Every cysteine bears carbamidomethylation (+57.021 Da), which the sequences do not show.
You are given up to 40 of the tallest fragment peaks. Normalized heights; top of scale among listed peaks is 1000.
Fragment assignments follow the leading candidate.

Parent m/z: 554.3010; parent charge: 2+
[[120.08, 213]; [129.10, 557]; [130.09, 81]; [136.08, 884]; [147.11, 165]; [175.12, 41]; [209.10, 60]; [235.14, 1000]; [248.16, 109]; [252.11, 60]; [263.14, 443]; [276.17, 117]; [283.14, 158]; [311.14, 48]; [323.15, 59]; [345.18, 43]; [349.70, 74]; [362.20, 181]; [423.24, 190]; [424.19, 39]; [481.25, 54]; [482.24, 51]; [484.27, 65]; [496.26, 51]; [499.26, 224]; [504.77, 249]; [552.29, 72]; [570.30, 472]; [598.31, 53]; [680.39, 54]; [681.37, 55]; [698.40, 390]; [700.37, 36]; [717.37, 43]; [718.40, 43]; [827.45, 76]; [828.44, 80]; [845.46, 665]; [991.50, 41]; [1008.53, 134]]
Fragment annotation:
120.08	imm F
129.10	y1-18
130.09	y1-17
136.08	imm Y
147.11	y1
209.10	int AH
235.14	a2
248.16	y2
252.11	int HN
263.14	b2
276.17	int FK
283.14	int YF-28
311.14	int YF
323.15	int AHN
345.18	y3-17
349.70	y6^2+
362.20	y3
423.24	y7^2+
424.19	int AHNT
481.25	b8^2+
482.24	y4-17
484.27	int FKAH
496.26	y8-17^2+
499.26	y4
504.77	y8^2+
552.29	y5-18
570.30	y5
680.39	y6-18
681.37	y6-17
698.40	y6
827.45	y7-18
828.44	y7-17
845.46	y7
991.50	y8-17
1008.53	y8
Shortlist:
#1 VYFKAHNTK - 0.99
Modifications: none | Monoisotopic mass: 1106.5873 Da | Error: +0.2 ppm | Bond coverage: 8 of 8 | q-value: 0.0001

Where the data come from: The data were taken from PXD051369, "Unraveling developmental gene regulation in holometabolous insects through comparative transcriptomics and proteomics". Origin (species): Bombyx mori. Sample conditions: material: whole animal; time: egg, freshly laid (white); stage: egg. Proteins were cut into peptides with trypsin. Fragmentation was carried out by HCD, with Orbitrap Exploris 480 as the instrument.